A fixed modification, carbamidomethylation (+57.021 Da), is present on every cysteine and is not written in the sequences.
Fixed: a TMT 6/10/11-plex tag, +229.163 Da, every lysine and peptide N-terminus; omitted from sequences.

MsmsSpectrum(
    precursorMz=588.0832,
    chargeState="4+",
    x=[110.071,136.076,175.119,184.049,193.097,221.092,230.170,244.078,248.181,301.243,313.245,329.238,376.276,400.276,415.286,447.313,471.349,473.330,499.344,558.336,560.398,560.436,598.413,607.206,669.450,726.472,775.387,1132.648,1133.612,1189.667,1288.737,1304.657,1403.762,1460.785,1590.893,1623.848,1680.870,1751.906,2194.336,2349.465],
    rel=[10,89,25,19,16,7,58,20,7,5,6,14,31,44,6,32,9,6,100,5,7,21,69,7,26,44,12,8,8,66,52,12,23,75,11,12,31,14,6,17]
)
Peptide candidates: {"VAVVAGYGDVGKGCAQALR": "very strong"}
Mods: only the fixed ones; Formula: C97[13C]8H175N27[15N]2O29S; Explained intensity: 79%; Precursor neutral mass: 2348.304 Da; Residues the ladder does not order: G13-C14, A15-L18
Fragment annotation: 175.119 = y1; 558.336 = y5; 775.387 = y7; 1132.648 = y8; 1189.667 = y9; 1288.737 = y10; 1403.762 = y11; 1460.785 = y12; 1623.848 = y13; 1680.870 = y14; 1751.906 = y15; 329.238 = b1; 400.276 = b2; 499.344 = b3; 598.413 = b4; 669.450 = b5; 726.472 = b6; 301.243 = a1; 471.349 = a3; 193.097 = internal GY-CO; 221.092 = internal GY; 415.286 = internal GK; 136.076 = imm Y; 230.170 = whole tag

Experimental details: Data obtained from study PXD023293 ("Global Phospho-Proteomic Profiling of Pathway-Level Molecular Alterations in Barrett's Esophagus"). The sample was obtained from Homo sapiens. Protease used: trypsin. The mass spectrometer was Q Exactive HF-X. Charge deconvolution was applied to those fragments whose charge was readable.